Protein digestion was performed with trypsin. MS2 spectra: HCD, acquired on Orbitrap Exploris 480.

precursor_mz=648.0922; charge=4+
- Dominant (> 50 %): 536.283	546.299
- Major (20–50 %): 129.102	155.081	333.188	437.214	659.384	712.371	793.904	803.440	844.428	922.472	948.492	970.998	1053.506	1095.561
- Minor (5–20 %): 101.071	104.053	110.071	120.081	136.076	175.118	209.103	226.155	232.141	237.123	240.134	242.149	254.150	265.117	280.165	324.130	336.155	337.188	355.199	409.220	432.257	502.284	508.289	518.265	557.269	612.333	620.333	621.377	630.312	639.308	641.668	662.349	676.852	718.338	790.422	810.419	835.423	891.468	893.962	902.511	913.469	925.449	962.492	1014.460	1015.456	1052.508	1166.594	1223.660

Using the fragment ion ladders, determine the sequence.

With m/z 648.0922 and charge 4+, the precursor has a neutral mass of 2588.340 Da.

The y series is read from the C-terminus and starts from water plus a proton (19.018):
y1 175.118: +156.100 = R
y2 232.141: +57.023 = G
y3 333.188: +101.047 = T
y4 432.257: +99.069 = V
y5 546.299: +114.042 = N
y6 659.384: +113.085 = L/I
y7 790.422: +131.038 = M
y8 891.468: +101.046 = T
y9 948.492: +57.024 = G
y10 1095.561: +147.069 = F
y11 1223.660: +128.099 = K
From the last y ion to the intact peptide (MH+): 1365.69 = an unassigned stretch

b-ion series, N-terminus onward, starting at 1.007 (a proton):
b2 209.103: +208.096 = a gap (could be A + H, in either order)
b3 324.130: +115.027 = D
b4 437.214: +113.084 = L/I
b5 536.283: +99.069 = V
b? 803.440: +267.157 = an unassigned stretch
b? 902.511: +99.071 = V

Across the two ladders, b 902.511 to the complement of y 1223.660: 464.18 = an unassigned stretch

These singly charged ions give only part of the sequence: [gap 208.096]DLV[gap 267.157]V[gap 464.18]KFGTMLNVTGR. L is written for L/I.

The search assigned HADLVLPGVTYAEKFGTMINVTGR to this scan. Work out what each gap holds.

208.096 Da is HA, whose residues add up to 208.096.
267.157 Da is LPG, whose residues add up to 267.158.
464.18 Da is TYAE, whose residues add up to 464.191.
Total: 2588.342 Da calculated, 2588.340 Da from the precursor.

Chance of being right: 0.99
Fragment annotation: y1 (175.118), y2 (232.141), y3 (333.188), y4 (432.257), y5 (546.299), y6 (659.384), y7 (790.422), y8 (891.468), y9 (948.492), y10 (1095.561), y11 (1223.660), y11++ (612.333), y12++ (676.852), y13++ (712.371), y14++ (793.904), y15++ (844.428), y16++ (893.962), y17++ (922.472), y18++ (970.998), b2 (209.103), b3 (324.130), b4 (437.214), b5 (536.283), b8 (803.440), b9 (902.511), b10++ (502.284), y15-H2O++ (835.423), y17-H2O++ (913.469), y18-NH3++ (962.492), a4 (409.220), a5 (508.289), PG internal (155.081), TY-CO internal (237.123), PGV internal (254.150), TY internal (265.117), TYA internal (336.155), PGVT internal (355.199), imm(M) (104.053), imm(H) (110.071), imm(F) (120.081), imm(Y) (136.076)